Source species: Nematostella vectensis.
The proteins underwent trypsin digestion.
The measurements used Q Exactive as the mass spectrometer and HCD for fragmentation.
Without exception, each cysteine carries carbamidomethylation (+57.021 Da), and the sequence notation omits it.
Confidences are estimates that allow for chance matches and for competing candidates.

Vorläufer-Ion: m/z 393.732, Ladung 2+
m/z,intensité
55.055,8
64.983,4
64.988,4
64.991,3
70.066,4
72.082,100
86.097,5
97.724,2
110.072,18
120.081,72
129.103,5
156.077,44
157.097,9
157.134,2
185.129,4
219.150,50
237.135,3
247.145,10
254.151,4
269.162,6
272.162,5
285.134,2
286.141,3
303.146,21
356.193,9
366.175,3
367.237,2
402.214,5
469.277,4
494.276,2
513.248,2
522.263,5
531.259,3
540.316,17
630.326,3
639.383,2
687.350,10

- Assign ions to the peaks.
  156.077 -> y1, 269.162 -> y2, 356.193 -> y3, 469.277 -> y4, 540.316 -> y5, 639.383 -> y6, 247.145 -> b2, 219.150 -> a2, 157.134 -> internal AI-CO, 185.129 -> internal AI, 254.151 -> internal AIS-H2O, 272.162 -> internal AIS, 72.082 -> imm V, 86.097 -> imm L/I, 110.072 -> imm H, 120.081 -> imm F

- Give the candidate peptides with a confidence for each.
  FVAISLH
ID confidence: 99%

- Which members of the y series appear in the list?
  y1, y2, y3, y4, y5 and y6.

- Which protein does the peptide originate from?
  Coronin (NEMVEDRAFT_v1g12130, A7SAI2), residues 44 to 50.

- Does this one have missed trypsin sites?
  None.